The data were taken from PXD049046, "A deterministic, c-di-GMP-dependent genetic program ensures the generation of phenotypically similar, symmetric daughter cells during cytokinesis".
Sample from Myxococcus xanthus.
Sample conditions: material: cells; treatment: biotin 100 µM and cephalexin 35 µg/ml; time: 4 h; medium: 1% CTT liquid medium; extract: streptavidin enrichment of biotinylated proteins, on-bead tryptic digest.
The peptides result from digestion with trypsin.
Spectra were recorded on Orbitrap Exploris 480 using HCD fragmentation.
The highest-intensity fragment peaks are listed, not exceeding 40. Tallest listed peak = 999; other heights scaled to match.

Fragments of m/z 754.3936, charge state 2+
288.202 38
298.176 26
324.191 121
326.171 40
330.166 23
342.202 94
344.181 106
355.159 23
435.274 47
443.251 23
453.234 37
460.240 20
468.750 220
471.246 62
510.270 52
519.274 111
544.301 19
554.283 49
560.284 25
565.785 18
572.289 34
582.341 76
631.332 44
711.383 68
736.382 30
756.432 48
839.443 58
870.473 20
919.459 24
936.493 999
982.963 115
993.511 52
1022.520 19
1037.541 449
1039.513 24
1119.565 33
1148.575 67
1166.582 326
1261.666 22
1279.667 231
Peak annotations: y2+ = 288.202, b3-H2O+ = 324.191, internal LET-H2O = 326.171, b3+ = 342.202, internal LET = 344.181, internal PQE = 355.159, y3+ = 435.274, a4+ = 443.251, b4-H2O+ = 453.234, y7-NH3++ = 460.240, y7++ = 468.750, b4+ = 471.246, y8-H2O++ = 510.270, y8++ = 519.274, a5+ = 544.301, b5-H2O+ = 554.283, b5+ = 572.289, y4+ = 582.341, y10-H2O++ = 631.332, y5+ = 711.383, y6+ = 839.443, y7-NH3+ = 919.459, y7+ = 936.493, y8+ = 1037.541, y9-H2O+ = 1148.575, y9+ = 1166.582, y10-H2O+ = 1261.666, y10+ = 1279.667
Best candidate: EVLETPQEFFLR
Conf.: 0.99
Lower-ranked matches: none found
Modifications: none
Molecular formula: C70H106N16O21
Calculated mass: 1506.7718 Da
Measured neutral mass: 1506.773 Da